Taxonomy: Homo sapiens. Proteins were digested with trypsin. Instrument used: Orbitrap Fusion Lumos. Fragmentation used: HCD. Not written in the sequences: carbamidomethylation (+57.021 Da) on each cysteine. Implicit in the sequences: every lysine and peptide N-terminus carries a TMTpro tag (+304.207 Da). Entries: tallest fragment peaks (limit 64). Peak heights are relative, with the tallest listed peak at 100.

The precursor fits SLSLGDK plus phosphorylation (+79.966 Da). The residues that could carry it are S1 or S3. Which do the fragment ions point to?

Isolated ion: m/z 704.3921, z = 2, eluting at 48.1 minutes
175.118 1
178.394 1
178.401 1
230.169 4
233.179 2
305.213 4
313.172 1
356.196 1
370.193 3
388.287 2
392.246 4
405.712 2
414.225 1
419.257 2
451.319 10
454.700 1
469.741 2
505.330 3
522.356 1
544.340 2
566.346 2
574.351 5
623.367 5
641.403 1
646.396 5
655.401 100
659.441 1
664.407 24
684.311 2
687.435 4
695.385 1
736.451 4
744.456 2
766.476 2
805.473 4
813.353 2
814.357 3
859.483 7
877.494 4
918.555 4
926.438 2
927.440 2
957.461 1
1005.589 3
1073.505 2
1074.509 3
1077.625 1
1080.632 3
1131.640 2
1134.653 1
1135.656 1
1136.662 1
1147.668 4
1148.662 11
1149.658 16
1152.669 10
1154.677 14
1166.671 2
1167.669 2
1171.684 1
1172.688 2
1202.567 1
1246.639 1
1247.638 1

Supporting ion data: b1+ at 392.246 and b2+ at 505.330. Fit: S3, not S1. The modification is on S3: SLS[Phospho]LGDK.

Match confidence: secure
Marked peaks:
451.319	y1+
566.346	y2+
623.367	y3+
736.451	y4+
392.246	b1+
505.330	b2+
957.461	b6+
805.473	y5-H3PO4+
918.555	y6-H3PO4+
574.351	b3-H3PO4+
687.435	b4-H3PO4+
744.456	b5-H3PO4+
859.483	b6-H3PO4+
655.401	precursor-H3PO4++
695.385	precursor-H2O++
305.213	tag ion